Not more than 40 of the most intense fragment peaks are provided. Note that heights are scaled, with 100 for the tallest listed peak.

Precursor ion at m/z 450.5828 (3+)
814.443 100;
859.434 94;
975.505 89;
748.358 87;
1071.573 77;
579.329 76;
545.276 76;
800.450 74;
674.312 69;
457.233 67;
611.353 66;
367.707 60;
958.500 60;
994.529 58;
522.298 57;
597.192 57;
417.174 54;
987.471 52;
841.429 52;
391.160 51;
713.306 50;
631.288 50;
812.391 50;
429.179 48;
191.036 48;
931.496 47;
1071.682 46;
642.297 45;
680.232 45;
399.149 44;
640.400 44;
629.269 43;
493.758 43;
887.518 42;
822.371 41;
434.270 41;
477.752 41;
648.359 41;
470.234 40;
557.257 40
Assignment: KTWEEGKVLIF
Match probability: 0.98
Elemental formula: C65H100N14O17
Calculated mass: 1348.7391 Da
Mass error: -9.3 ppm
Explained intensity: 23%
Bond coverage: 5 of 10
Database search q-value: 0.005
Protein match: Aspartyl/asparaginyl beta-hydroxylase (ASPH, Q12797)
Protein's organism: Homo sapiens
Order not shown by the fragments: K1-E4, G6-K7, I10-F11
Fragment annotation:
814.443 100 ?;
859.434 94 b7;
975.505 89 ?;
748.358 87 ?;
1071.573 77 b9;
579.329 76 ?;
545.276 76 b4;
800.450 74 ?;
674.312 69 b5;
457.233 67 ?;
611.353 66 ?;
367.707 60 ?;
958.500 60 b8;
994.529 58 ?;
522.298 57 ?;
597.192 57 ?;
417.174 54 int. TWE;
987.471 52 ?;
841.429 52 b7-H2O;
391.160 51 ?;
713.306 50 b6-H2O;
631.288 50 ?;
812.391 50 ?;
429.179 48 ?;
191.036 48 ?;
931.496 47 ?;
1071.682 46 ?;
642.297 45 ?;
680.232 45 ?;
399.149 44 ?;
640.400 44 ?;
629.269 43 ?;
493.758 43 ?;
887.518 42 ?;
822.371 41 ?;
434.270 41 ?;
477.752 41 ?;
648.359 41 ?;
470.234 40 ?;
557.257 40 ?

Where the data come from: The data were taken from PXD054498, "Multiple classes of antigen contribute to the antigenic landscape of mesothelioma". The material is from Homo sapiens. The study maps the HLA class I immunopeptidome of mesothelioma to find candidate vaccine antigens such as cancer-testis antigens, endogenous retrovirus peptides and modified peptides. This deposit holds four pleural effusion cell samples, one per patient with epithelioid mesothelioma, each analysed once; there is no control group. Sample conditions: material: pleural effusion cells; clinical group: epithelioid malignant pleural mesothelioma; extract: HLA class I peptides (W6/32 immunoprecipitation). These are peptides measured without any protease digest. Spectra were acquired on Bruker Daltonics timsTOF series.